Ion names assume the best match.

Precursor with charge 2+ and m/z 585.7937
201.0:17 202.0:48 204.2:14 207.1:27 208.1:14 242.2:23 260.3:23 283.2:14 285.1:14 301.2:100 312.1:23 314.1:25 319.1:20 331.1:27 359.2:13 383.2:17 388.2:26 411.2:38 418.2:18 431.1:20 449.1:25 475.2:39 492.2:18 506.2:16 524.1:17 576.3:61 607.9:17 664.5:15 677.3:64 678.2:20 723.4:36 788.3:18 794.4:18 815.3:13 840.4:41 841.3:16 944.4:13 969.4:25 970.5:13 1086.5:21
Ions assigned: 260.3 is y2 | 359.2 is y3 | 506.2 is y4 | 677.3 is y6 | 840.4 is y7 | 969.4 is y8 | 202.0 is b2 | 331.1 is b3 | 242.2 is y2-H2O | 314.1 is b3-NH3 | 794.4 is b7-H2O | 678.2 is y6 isotope | 841.3 is y7 isotope | 970.5 is y8 isotope
ID: SNEYGNFVIK, probability 0.99
Modified residues: none
Calculated mass: 1169.5717 Da
Intensity explained: 36%
Bond coverage: 6 of 9

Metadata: The sample was taken from Bacillus subtilis subsp. subtilis NCIB 3610 = ATCC 6051 = DSM 10. Experimental condition: strain: NCIB 3610; material: pellicle biofilm cells; time: 28 h. The proteins were cleaved with trypsin. The spectra were recorded with HCD fragmentation. Low-resolution MS/MS; allow 0.5 m/z on fragment masses.